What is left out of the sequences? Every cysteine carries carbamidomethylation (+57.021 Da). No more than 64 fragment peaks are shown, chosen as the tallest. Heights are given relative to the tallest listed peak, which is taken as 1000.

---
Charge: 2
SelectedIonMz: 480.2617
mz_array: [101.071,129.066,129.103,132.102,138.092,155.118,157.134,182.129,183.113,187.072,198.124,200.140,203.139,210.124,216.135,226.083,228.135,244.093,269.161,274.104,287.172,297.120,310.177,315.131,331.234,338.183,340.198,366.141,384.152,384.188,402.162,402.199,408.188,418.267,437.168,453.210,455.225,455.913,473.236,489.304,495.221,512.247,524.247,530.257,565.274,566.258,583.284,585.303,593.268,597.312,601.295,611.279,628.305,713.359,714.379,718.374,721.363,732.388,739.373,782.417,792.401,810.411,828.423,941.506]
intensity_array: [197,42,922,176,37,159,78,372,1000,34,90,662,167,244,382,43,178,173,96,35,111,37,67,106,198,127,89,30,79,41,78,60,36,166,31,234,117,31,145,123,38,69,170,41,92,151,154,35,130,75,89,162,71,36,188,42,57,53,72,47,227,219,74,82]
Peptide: QVQDASKAI (99%)
Calculated mass: 958.5084 Da | Mass error: +0.5 ppm | Bonds covered: 6 of 8 | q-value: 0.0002 | Precursor neutral mass: 958.509 Da | Specificity: one end was not made by the enzyme | Order taken from the database: Q1-V2, Q3-D4
Assignments: 132.10 y1; 203.14 y2; 331.23 y3; 418.27 y4; 489.30 y5; 732.39 y7; 228.14 b2; 828.42 b8; 714.38 y7-18; 210.12 b2-18; 338.18 b3-18; 453.21 b4-18; 524.25 b5-18; 611.28 b6-18; 739.37 b7-18; 810.41 b8-18; 101.07 a1; 200.14 a2; 269.16 ASK-18 internal; 274.10 DAS internal; 287.17 ASK internal; 315.13 QDA internal; 402.16 QDAS internal; 402.20 DASK internal

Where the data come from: In terms of species, the sample is from Caenorhabditis elegans. Experimental condition: strain: syp-4::ha(ie29); gfp::cosa-1(meIs8); genotype: HA-tagged SYP-4, GFP-tagged COSA-1; material: meiotic nuclei from germline; time: young adult (48 hours after L1); medium: peptone-enriched nematode growth medium with E. coli OP50; treatment: bait: anti-HA antibody (SYP-4::HA); extract: anti-HA immunoprecipitation, in-gel digestion. Protease used: chymotrypsin.